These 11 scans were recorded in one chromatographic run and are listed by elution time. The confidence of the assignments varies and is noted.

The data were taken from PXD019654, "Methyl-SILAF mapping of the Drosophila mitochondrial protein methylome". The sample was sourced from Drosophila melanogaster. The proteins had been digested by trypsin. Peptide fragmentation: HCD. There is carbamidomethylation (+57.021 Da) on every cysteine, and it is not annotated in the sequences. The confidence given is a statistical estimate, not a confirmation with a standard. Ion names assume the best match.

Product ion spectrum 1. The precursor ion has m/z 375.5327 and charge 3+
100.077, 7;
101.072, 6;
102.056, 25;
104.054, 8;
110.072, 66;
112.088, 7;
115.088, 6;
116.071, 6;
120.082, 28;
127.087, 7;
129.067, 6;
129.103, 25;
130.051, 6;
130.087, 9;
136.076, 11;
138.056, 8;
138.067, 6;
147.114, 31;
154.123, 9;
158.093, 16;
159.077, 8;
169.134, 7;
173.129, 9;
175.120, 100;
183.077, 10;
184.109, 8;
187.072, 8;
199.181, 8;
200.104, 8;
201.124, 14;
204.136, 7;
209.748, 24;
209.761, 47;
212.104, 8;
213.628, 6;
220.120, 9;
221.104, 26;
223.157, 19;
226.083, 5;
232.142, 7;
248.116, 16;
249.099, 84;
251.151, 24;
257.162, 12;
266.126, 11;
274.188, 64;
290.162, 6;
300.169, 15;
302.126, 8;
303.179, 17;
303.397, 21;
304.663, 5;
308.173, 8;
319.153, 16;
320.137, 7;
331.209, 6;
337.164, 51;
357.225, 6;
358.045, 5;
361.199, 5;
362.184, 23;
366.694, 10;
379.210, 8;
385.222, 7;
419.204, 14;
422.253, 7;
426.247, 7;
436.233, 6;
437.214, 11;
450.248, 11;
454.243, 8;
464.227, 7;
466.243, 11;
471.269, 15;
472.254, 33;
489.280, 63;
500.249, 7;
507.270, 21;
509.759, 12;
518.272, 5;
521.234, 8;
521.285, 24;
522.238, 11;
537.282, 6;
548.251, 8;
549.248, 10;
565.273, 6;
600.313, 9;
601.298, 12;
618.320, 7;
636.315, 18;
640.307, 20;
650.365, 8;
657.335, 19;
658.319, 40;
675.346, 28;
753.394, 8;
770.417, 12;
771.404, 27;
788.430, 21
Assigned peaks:
y1 +R	175.120
y2 +V	274.188
y4 +NT	489.280
y5 +E	618.320
y6 +G	675.346
y7 +L	788.430
b2 +AQ	200.104
b3 +H	337.164
b4 +L	450.248
b5 +G	507.270
b6 +E	636.315
y1-NH3	158.093
y2-NH3	257.162
y3-H2O	357.225
y4-H2O	471.269
y4-NH3	472.254
y5-H2O	600.313
y5-NH3	601.298
y6-H2O	657.335
y6-NH3	658.319
y7-H2O	770.417
y7-NH3	771.404
y8-H2O++	454.243
y9-H2O++	518.272
b2-NH3	183.077
b3-H2O	319.153
b3-NH3	320.137
a4	422.253
int(GE-CO)	159.077
int(TV-CO)	173.129
int(GE)	187.072
int(TV)	201.124
int(HL-CO)	223.157
int(HL)	251.151
int(QH)	266.126
int(HLG)	308.173
int(QHL)	379.210
int(QHLG)	436.233
int(HLGE)	437.214
imm(Q)	101.072
imm(E)	102.056
imm(H)	110.072
imm(R-NH3)	112.088
ID: AQHLGENTVR (prob. 0.99)
PTMs: none | Measured neutral mass: 1123.576 Da

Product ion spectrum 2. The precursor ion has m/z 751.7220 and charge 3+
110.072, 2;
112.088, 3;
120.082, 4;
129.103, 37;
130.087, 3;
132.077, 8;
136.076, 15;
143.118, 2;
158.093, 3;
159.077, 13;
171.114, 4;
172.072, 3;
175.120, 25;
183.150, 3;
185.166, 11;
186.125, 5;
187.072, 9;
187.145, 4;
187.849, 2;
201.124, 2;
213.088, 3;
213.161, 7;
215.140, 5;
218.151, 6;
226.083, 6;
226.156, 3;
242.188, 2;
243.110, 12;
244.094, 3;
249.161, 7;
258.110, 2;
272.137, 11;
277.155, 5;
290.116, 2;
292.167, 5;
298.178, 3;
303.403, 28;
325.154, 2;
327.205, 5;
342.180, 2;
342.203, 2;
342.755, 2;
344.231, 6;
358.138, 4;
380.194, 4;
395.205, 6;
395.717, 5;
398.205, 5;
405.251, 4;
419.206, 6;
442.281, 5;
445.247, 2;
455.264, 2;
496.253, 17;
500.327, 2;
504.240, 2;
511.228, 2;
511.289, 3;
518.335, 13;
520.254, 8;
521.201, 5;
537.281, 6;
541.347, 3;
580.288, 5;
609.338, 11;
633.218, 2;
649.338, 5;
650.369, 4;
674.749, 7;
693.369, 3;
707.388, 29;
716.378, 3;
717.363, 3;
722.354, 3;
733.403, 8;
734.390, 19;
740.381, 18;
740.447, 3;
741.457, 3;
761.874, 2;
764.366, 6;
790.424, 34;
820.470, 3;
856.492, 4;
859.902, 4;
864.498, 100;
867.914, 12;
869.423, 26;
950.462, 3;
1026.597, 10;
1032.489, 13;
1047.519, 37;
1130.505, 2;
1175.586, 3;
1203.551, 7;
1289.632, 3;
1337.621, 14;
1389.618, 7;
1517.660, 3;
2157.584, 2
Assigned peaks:
y2 +AK	218.151
y5 +NGD	504.240
y7 +AF	722.354
y8 +F	869.423
y12	1337.621
y14++ +GK	761.874
y16++ +PD	867.914
b2 +IY	277.155
b3 +K	405.251
b4 +I	518.335
y1-H2O	129.103
y1-NH3	130.087
y2-NH3	201.124
b4-H2O	500.327
a2	249.161
imm(F)	120.082
imm(Y)	136.076
ID: IYKIPDGKPENQFAFNGDAK with an M+1 precursor (prob. 0.90)
PTMs: none | Measured neutral mass: 2252.144 Da (M+1 peak)

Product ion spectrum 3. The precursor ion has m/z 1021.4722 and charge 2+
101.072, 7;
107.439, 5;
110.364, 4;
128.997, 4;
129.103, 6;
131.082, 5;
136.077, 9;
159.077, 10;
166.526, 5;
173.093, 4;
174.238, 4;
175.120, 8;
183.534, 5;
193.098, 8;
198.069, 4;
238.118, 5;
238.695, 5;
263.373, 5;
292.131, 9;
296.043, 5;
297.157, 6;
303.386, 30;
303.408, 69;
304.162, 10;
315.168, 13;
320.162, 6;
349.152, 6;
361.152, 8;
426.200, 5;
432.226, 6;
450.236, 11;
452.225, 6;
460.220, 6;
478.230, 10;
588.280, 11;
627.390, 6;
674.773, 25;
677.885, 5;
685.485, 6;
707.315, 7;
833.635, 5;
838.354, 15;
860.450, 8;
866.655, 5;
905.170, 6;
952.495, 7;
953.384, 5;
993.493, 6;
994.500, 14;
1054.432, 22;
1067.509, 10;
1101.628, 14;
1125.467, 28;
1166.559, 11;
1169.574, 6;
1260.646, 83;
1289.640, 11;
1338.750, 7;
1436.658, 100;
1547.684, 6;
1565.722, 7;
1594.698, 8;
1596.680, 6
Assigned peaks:
y1 +R	175.120
y2 +E	304.162
y3 +Q	432.226
y6 +GSM	707.315
y7 +M	838.354
y8 +D	953.384
y9 +T	1054.432
y10 +A	1125.467
y13 +PTL	1436.658
b2 +SA	159.077
b4 +VG	315.168
b5 +Y	478.230
y14-NH3	1547.684
b4-H2O	297.157
b5-H2O	460.220
b6-H2O	588.280
a2	131.082
a5	450.236
int(VGY)	320.162
int(GYQ)	349.152
imm(Q)	101.072
imm(Y)	136.077
ID: SAVGYQPTLATDMGSMQER (prob. 0.99)
PTMs: none | Measured neutral mass: 2040.930 Da

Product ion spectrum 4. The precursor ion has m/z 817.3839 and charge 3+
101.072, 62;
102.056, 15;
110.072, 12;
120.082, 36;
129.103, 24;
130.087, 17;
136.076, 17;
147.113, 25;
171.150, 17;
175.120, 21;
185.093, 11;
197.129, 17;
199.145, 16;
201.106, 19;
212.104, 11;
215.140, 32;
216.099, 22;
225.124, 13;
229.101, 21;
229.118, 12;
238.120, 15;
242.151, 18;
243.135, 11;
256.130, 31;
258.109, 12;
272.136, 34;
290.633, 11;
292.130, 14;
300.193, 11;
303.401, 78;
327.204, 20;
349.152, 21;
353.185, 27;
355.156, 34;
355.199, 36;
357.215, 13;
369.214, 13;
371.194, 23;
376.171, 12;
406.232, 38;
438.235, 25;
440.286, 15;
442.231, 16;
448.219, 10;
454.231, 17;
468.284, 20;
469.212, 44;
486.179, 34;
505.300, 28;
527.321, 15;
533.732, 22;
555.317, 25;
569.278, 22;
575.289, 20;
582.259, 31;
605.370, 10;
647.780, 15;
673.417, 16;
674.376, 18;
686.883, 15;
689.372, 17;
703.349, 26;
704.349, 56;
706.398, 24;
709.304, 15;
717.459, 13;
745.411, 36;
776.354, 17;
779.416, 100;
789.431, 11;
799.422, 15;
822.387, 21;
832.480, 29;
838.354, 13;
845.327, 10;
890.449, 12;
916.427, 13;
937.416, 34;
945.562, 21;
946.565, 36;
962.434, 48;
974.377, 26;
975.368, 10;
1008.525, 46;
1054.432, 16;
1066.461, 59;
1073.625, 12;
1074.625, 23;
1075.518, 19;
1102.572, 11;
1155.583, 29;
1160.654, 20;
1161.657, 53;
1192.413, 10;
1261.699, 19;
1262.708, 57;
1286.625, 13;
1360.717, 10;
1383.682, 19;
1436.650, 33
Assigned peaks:
y1 +K	147.113
y3 +YQ	438.235
y4 +M	569.278
y6 +PL	779.416
y8 +TQ	1008.525
y9 +F	1155.583
y10 +M	1286.625
y11 +P	1383.682
b2 +RN[+0.9840]	272.136
b5++ +GHN	290.633
b6 +E	709.304
b6++	355.156
b7 +I	822.387
b8 +D	937.416
b8++	469.212
b9 +E	1066.461
b9++	533.732
b10++ +P	582.259
b11++ +M	647.780
y1-H2O	129.103
y1-NH3	130.087
y7-NH3	890.449
int(PMF)	376.171
imm(Q)	101.072
imm(E)	102.056
imm(H)	110.072
imm(F)	120.082
imm(Y)	136.076
ID: RN[+0.9840]GHNEIDEPMFTQPLMYQK with an M+1 precursor (prob. 0.75); alternatively anything else (prob. 0.25)
Measured neutral mass: 2449.130 Da (M+1 peak)

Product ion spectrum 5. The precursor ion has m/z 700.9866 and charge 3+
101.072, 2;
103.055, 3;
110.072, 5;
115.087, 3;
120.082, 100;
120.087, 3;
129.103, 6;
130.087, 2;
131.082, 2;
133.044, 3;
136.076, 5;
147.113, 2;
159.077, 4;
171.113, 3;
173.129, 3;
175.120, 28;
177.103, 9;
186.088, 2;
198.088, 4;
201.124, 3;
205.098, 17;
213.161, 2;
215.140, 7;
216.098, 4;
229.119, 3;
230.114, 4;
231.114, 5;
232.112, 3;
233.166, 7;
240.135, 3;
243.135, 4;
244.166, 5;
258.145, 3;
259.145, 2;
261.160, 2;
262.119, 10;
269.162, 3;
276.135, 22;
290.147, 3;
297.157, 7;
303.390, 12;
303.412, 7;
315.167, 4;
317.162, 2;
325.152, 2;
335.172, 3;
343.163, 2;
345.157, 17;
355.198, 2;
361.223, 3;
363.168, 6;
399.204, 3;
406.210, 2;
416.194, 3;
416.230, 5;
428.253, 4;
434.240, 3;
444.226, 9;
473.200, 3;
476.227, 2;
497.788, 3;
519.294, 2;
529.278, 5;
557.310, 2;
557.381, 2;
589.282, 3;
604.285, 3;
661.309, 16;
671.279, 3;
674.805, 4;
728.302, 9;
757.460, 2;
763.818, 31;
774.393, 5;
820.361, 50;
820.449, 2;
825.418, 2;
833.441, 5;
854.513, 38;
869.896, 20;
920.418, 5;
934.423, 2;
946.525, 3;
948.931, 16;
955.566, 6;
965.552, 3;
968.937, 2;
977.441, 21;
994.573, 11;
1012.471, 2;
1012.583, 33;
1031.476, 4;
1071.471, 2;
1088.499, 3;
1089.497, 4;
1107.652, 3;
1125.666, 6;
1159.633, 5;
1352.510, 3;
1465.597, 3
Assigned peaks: none made
ID: none found
Measured neutral mass: 2099.938 Da

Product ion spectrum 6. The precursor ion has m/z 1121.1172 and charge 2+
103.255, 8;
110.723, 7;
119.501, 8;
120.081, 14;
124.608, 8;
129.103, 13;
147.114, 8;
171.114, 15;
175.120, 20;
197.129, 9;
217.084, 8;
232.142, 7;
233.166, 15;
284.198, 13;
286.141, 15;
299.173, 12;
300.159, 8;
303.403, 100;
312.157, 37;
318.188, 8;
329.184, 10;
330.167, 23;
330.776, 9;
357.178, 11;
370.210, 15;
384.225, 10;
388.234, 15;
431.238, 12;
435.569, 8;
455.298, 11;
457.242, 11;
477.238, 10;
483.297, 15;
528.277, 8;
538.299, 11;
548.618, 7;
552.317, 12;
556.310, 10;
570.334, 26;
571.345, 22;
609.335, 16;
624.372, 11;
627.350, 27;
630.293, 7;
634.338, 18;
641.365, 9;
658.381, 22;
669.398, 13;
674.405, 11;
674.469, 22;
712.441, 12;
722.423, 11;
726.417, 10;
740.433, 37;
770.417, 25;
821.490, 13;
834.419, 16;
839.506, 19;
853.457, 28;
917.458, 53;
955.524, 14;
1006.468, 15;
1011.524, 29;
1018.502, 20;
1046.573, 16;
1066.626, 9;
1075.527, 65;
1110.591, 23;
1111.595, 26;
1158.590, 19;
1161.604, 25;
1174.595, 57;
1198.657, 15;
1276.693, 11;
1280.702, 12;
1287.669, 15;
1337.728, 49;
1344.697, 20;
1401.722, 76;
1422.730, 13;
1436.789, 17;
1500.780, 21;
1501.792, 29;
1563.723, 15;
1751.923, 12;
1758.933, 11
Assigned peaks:
y1 +R	175.120
y3 +NV	388.234
y5 +M[+15.9949]V	634.338
y8 +PAD	917.458
y9 +T	1018.502
y10 +G	1075.527
y11 +V	1174.595
y12 +I	1287.669
y13 +G	1344.697
y14 +G	1401.722
y15 +V	1500.780
b2 +VA	171.114
b3 +L	284.198
b6 +AGA	483.297
b7 +S	570.334
b8 +G	627.350
b9 +L	740.433
b10 +V	839.506
b13 +GGI	1066.626
y8-CH4SO	853.457
y10-CH4SO	1011.524
y11-CH4SO	1110.591
y13-CH4SO	1280.702
y14-CH4SO	1337.728
y15-CH4SO	1436.789
b7-H2O	552.317
b8-H2O	609.335
b9-H2O	722.423
b10-H2O	821.490
a6	455.298
a9	712.441
precursor-H2O++	1111.595
int(ASGL)	329.184
y15 13C	1501.792
ID: VALAGASGLVGGIVGTPADM[+15.9949]VNVR with an M+1 precursor (prob. 0.99)
PTMs: oxidation on M20 | Measured neutral mass: 2240.220 Da (M+1 peak)

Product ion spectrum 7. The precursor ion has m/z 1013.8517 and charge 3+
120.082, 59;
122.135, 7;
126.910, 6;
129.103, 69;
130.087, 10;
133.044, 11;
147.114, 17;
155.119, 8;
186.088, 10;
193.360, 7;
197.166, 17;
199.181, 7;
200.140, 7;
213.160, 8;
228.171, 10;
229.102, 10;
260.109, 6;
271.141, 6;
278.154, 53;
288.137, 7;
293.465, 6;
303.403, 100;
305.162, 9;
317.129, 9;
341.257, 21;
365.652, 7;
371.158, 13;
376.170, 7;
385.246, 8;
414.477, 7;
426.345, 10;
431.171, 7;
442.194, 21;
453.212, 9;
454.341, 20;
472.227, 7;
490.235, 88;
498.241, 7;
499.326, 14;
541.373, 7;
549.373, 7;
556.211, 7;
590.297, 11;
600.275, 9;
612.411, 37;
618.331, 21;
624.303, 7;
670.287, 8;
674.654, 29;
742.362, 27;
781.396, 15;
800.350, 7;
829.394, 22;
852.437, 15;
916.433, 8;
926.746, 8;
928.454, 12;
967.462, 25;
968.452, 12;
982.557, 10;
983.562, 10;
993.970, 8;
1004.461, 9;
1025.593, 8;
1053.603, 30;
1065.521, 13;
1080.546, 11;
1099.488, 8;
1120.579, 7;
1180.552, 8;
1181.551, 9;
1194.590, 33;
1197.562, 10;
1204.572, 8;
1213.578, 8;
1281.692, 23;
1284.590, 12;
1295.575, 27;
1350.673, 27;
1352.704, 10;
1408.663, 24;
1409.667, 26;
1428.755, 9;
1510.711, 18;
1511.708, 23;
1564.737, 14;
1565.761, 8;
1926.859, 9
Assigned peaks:
y1 +K	147.114
y2 +M	278.154
y4 +PD	490.235
y5 +K	618.331
y6 +Y	781.396
y7 +A	852.437
y8 +D	967.462
y9 +L	1080.546
y10 +N	1194.590
y12 +GV	1350.673
y13 +C	1510.711
y22++	1213.578
b2 +KV	228.171
b3 +I	341.257
b4 +I	454.341
b5 +S	541.373
b6 +A	612.411
b10	982.557
b11 +A	1053.603
b13 +PM	1281.692
b14 +F	1428.755
y1-H2O	129.103
y1-NH3	130.087
y4-H2O	472.227
y22-H2O++	1204.572
a4	426.345
int(VI)	213.160
int(PM)	229.102
int(VC)	260.109
int(GVN)	271.141
int(VCG)	317.129
int(PSAD)	371.158
int(PMF)	376.170
int(IISA)	385.246
int(CGVN)	431.171
int(PSADA)	442.194
imm(F)	120.082
imm(C(cam))	133.044
b10 13C	983.562
y13 13C	1511.708
ID: KVIISAPSADAPMFVCGVNLDAYKPDMK with an M+2 precursor (prob. 0.99)
PTMs: only the fixed ones | Measured neutral mass: 3038.533 Da (M+2 peak)

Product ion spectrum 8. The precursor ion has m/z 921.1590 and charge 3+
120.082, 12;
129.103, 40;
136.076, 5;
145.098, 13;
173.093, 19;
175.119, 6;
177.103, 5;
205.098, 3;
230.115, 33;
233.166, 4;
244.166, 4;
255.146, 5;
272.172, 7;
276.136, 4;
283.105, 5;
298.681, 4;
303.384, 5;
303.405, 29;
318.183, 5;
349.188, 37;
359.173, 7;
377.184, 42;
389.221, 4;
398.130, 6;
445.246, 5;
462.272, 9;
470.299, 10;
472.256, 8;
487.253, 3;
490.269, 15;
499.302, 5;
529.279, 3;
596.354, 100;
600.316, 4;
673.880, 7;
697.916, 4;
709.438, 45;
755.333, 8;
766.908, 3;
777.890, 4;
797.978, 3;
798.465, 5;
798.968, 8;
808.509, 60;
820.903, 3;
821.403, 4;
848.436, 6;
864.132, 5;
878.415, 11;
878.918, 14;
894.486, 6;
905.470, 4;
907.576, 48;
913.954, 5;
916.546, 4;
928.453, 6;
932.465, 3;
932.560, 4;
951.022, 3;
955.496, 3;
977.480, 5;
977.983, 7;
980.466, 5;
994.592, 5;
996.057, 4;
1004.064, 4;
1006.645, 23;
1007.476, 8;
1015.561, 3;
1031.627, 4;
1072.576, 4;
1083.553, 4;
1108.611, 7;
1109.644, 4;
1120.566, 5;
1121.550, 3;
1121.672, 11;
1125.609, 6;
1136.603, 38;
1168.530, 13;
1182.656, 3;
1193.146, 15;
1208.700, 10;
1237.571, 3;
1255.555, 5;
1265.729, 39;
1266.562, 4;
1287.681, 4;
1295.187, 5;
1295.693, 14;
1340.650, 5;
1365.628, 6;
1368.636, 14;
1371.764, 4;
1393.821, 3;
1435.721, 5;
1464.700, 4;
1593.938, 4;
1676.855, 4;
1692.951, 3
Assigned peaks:
y1 +R	175.119
y2 +P	272.172
y5 +AGV	499.302
y6 +P	596.354
y6++	298.681
y7 +I	709.438
y8 +V	808.509
y9 +V	907.576
y10 +V	1006.645
y11 +D	1121.672
y12 +S	1208.700
y13 +G	1265.729
y14 +K	1393.821
y16 +SL	1593.938
y18++ +GD[+21.9819]	894.486
y19++ +L	951.022
y21++ +DQ	1072.576
y23++ +GA	1136.603
y24++ +I	1193.146
y26++ +GF	1295.187
b2 +TA	173.093
b3 +G	230.115
b4 +F	377.184
b5 +I	490.269
b12	1168.530
b13 +S	1255.555
b14 +L	1368.636
b17++ +KGS	820.903
b18++ +D	878.415
b20++ +VV	977.480
b22++ +VI	1083.553
y2-NH3	255.146
b4-H2O	359.173
b5-H2O	472.256
b6-H2O	529.279
b7-H2O	600.316
a2	145.098
a4	349.188
a5	462.272
a14	1340.650
int(GF-CO)	177.103
int(GF)	205.098
int(AGF)	276.136
int(GFI)	318.183
int(AGFI)	389.221
imm(F)	120.082
b17++ 13C	821.403
b18++ 13C	878.918
b20++ 13C	977.983
ID: TAGFIGADQLGDSLKGSDVVVIPAGVPR with a sodium ion in place of a proton (+21.982 Da) (unlocalised) (prob. 0.90)
Measured neutral mass: 2760.455 Da

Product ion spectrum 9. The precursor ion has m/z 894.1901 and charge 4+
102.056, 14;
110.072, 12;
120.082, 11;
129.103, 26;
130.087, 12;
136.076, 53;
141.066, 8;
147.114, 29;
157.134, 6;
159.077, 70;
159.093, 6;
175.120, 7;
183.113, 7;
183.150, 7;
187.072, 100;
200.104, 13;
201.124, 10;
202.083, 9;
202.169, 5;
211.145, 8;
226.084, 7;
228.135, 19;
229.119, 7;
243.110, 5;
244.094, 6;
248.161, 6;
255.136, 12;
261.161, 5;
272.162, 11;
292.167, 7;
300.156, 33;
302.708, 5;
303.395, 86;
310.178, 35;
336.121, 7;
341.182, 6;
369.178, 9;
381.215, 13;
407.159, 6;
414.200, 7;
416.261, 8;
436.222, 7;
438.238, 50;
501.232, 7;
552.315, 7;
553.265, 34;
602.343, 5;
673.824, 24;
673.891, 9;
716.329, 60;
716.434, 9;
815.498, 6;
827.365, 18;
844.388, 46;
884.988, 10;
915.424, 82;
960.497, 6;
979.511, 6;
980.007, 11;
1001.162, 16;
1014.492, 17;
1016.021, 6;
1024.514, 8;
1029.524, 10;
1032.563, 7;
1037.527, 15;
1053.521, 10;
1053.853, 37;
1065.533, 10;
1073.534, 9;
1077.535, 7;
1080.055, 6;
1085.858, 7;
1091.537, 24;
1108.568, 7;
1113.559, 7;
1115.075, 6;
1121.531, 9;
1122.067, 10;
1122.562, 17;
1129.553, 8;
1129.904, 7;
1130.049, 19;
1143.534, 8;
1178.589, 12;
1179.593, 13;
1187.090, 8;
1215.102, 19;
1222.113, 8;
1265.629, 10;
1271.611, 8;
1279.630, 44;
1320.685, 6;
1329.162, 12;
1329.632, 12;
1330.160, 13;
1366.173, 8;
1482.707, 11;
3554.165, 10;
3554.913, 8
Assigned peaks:
y1 +K	147.114
y2 +Y	310.178
y3 +A	381.215
y4 +G	438.238
y5 +D	553.265
y6 +Y	716.329
y7 +Q	844.388
y8 +A	915.424
y9 +V	1014.492
y10 +E	1143.534
y17++	979.511
y27+++	1024.514
y28+++ +S	1053.521
y29+++ +N	1091.537
b2 +DA	187.072
b3 +L	300.156
b4 +N	414.200
b5 +S	501.232
b19++	1065.533
b20++ +L	1122.067
b22++ +GE	1215.102
b23++ +E	1279.630
b24++ +V	1329.162
y1-H2O	129.103
y1-NH3	130.087
y2-H2O	292.167
y7-NH3	827.365
b20-NH3++	1113.559
a2	159.077
a3	272.162
int(AQ)	200.104
int(LD-CO)	201.124
int(NS)	202.083
int(LN)	228.135
int(LD)	229.119
int(DGA)	244.094
int(FI)	261.161
int(YDG)	336.121
int(QYD)	407.159
imm(E)	102.056
imm(F)	120.082
imm(Y)	136.076
y17++ 13C	980.007
y28+++ 13C	1053.853
b20++ 13C	1122.562
ID: DALNSALDDELARDDRVFILGEEVAQYDGAYK with an M+2 precursor (prob. 0.98)
PTMs: none | Measured neutral mass: 3572.731 Da (M+2 peak)

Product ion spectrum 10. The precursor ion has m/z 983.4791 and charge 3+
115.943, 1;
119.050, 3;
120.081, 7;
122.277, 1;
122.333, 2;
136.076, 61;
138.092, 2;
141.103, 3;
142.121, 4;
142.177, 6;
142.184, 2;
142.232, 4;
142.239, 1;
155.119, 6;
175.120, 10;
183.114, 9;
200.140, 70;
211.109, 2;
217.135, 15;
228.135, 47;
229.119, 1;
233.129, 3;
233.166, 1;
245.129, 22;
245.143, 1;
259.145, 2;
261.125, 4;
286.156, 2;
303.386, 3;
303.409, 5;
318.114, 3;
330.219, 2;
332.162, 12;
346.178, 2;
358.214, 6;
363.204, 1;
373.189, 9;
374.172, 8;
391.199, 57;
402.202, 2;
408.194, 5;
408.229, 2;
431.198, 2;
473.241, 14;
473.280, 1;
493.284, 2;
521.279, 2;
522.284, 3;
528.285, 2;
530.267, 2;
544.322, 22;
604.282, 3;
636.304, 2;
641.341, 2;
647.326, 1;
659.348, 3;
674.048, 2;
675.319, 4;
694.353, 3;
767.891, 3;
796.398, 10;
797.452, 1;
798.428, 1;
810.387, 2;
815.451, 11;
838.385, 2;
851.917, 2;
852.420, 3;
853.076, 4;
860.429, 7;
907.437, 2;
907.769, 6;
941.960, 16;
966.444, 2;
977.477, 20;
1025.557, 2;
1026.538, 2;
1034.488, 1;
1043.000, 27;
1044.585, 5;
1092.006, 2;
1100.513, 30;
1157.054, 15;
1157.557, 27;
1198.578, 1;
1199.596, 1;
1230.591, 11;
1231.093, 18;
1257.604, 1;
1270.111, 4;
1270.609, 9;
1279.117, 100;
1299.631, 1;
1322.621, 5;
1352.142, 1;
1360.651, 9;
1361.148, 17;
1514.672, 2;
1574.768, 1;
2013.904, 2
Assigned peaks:
y1 +R	175.120
y4 +QAV	473.280
y5 +A	544.322
y6 +D	659.348
y7 +R	815.451
y7++	408.229
y9++ +ID	522.284
y13++	694.353
y14++ +F	767.891
y15++ +G	796.398
y16++ +Q	860.429
y17++ +Y	941.960
y18++ +A	977.477
y19++ +M	1043.000
y20++ +D	1100.513
y21++ +I	1157.054
y22++ +F	1230.591
y23++ +P	1279.117
y23+++	853.076
y24++ +Y	1360.651
y24+++	907.437
b2 +NL	228.135
b3 +Y	391.199
y6-H2O	641.341
y7-NH3	798.428
y9-H2O	1025.557
y9-NH3	1026.538
y11-NH3	1198.578
y12-NH3	1299.631
y15-NH3	1574.768
y16-NH3++	851.917
y19-NH3++	1034.488
y20-NH3++	1092.006
y23-H2O++	1270.111
y23-NH3++	1270.609
y24-NH3++	1352.142
b2-NH3	211.109
b3-H2O	373.189
b3-NH3	374.172
a2	200.140
a3	363.204
int(PF-CO)	217.135
int(ID)	229.119
int(YP-CO)	233.129
int(PF)	245.129
int(YP)	261.125
int(DMA)	318.114
int(PFI)	358.214
int(YPF)	408.194
int(IDMA)	431.198
int(PFID)	473.241
int(LYPF)	521.279
int(PFIDM)	604.282
int(PFIDMA)	675.319
imm(F)	120.081
imm(Y)	136.076
y16-NH3++ 13C	852.420
y24+++ 13C	907.769
y21++ 13C	1157.557
y22++ 13C	1231.093
y24++ 13C	1361.148
ID: NLYPFIDMAYQGFATGDIDRDAQAVR with an M+1 precursor (prob. 0.99)
PTMs: none | Measured neutral mass: 2947.415 Da (M+1 peak)

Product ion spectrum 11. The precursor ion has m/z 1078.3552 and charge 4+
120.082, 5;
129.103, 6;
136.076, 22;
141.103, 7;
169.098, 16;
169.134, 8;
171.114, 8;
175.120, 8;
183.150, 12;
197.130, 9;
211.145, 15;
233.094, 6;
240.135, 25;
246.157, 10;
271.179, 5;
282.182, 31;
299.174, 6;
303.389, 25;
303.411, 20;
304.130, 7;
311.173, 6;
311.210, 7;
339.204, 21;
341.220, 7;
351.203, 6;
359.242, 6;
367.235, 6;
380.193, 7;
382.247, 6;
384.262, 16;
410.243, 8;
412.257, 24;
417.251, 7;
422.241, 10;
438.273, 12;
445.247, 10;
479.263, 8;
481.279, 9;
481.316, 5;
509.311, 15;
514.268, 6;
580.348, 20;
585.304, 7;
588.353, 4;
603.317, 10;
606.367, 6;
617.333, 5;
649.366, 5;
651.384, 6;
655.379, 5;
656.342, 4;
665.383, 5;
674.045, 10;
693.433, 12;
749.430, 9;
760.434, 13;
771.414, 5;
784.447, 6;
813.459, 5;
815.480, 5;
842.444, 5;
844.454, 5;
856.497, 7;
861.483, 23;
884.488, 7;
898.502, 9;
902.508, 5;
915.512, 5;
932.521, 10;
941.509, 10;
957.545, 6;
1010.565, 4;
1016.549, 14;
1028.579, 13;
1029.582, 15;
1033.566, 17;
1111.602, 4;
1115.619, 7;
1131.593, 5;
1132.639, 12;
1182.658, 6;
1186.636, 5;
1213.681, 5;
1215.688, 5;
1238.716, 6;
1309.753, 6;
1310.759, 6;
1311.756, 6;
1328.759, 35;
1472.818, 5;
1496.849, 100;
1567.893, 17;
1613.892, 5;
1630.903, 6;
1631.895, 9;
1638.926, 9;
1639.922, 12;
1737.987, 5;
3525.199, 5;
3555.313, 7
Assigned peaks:
y1 +R	175.120
y9	1033.566
y17++	957.545
y24++	1328.759
y9-NH3	1016.549
y30-H2O++	1639.922
imm(F)	120.082
imm(Y)	136.076
ID: LYIDSYEKENVLGQASVM[+15.9949]LKPLIDIALEISQLPKFTGR with an M+2 precursor (prob. 0.40); alternatively LYIDSYEKEN[+0.9840]VLGQASVM[+15.9949]LKPLIDIALEISQLPKFTGR with an M+1 precursor (prob. 0.05); alternatively anything else (prob. 0.55)
Measured neutral mass: 4309.392 Da (M+2 peak)